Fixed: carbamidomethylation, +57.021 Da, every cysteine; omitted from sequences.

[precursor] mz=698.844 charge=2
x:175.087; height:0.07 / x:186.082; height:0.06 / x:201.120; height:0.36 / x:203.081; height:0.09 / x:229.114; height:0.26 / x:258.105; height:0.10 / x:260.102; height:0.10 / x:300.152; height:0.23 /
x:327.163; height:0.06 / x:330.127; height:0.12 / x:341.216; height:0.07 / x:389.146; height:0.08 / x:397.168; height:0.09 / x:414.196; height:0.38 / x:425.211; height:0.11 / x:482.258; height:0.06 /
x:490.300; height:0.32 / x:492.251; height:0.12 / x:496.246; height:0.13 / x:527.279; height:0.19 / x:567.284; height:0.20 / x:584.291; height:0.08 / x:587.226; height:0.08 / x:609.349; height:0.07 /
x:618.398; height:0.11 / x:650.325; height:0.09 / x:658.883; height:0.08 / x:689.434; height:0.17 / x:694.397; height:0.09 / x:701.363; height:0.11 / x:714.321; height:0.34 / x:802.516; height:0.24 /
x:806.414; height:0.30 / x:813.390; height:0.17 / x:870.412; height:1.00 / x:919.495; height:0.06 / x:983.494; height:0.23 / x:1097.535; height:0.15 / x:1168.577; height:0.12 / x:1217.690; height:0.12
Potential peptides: {"DIANLGVM(ox)AASYR": "99%"}
Mods: oxidation on M8; Elemental formula: C59H97N17O20S; Backbone bonds with an ion: 9 of 12; From protein: Internal virion protein (gp35, A9J7C2); Location: 50-62; Taxon: Pseudomonas phage; Measured neutral mass: 1395.673 Da
Marked peaks: [(201.120, "a2"), (229.114, "b2"), (300.152, "b3"), (397.168, "b4-NH3"), (414.196, "b4"), (425.211, "y3"), (492.251, "y9 2+"), (496.246, "y4"), (527.279, "b5"), (567.284, "y5"), (650.325, "y6-CH4SO"), (714.321, "y6"), (806.414, "y8-CH4SO"), (813.390, "y7"), (870.412, "y8"), (919.495, "y9-CH4SO"), (983.494, "y9"), (1097.535, "y10"), (1168.577, "y11")]

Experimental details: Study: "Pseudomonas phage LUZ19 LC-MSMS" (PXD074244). The sample was taken from Pseudomonas phage LUZ19. Proteomic characterisation of purified virions of the lytic Pseudomonas aeruginosa phage LUZ19, done alongside cryo-electron microscopy of the virion structure and cryo-electron tomography of its attachment to host cells. A single sample was analysed to identify the virion proteins. Protease used: trypsin. Note that the instrument was impact II.